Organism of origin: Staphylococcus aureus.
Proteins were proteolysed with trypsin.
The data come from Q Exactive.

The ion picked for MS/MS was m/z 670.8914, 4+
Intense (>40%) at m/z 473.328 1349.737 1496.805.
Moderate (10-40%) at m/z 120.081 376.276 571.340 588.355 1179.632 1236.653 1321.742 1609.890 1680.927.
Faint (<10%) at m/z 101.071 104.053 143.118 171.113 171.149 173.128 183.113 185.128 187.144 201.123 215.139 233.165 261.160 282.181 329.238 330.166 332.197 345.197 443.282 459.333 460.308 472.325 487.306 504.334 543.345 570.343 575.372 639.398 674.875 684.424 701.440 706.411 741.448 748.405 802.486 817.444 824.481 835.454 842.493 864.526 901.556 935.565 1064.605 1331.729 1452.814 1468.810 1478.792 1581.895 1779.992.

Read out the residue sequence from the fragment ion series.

A precursor at m/z 670.8914 with charge 4+ means a neutral mass of 2679.536 Da.

The y ions, taken from the C-terminus, build up from water plus a proton (19.018):
y1 376.276: +357.258 = K(+229.16)
y2 473.328: +97.052 = P
y3 588.355: +115.027 = D
y4 701.440: +113.085 = L/I
y5 802.486: +101.046 = T
y6 901.556: +99.070 = V
The last y ion falls 1778.99 short of MH+, which corresponds to residues left unassigned

Series: b; read from: N-terminus; start: a proton (1.007):
b1 345.197: +344.190 = D with the terminal +229.16
b ion 864.526: +519.329 = residues left unassigned
b ion 935.565: +71.039 = A
b ion 1064.605: +129.040 = E
b ion 1179.632: +115.027 = D
b ion 1236.653: +57.021 = G
b ion 1349.737: +113.084 = L/I
b ion 1496.805: +147.068 = F
b ion 1609.890: +113.085 = L/I
b ion 1680.927: +71.037 = A
b ion 1779.992: +99.065 = V

Together the steps give [+229.1629]-D<519.329>AEDGLFLAVVTLDPK[+229.1629], with each open stretch written as its mass. L = Leu or Ile.

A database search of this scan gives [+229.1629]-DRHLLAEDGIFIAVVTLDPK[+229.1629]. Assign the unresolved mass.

RHLL accounts for the 519.329 gap (calc. 519.328).
Whole peptide: calculated 2679.537 Da, measured 2679.536.

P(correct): 99%
Labelled peaks:
120.081	F immonium
143.118	internal GI-28
171.113	internal GI
173.128	internal VT-28
183.113	internal VT-18
185.128	internal LA
187.144	internal TL-28
201.123	internal VT
215.139	internal TL
233.165	internal IF-28
261.160	internal IF
330.166	internal TLD
332.197	internal FIA
345.197	b1
376.276	y1
473.328	y2
570.343	y3-18
588.355	y3
701.440	y4
802.486	y5
864.526	b5
901.556	y6
935.565	b6
1064.605	b7
1179.632	b8
1236.653	b9
1321.742	a10
1331.729	b10-18
1349.737	b10
1468.810	a11
1478.792	b11-18
1496.805	b11
1581.895	a12
1609.890	b12
1680.927	b13
1779.992	b14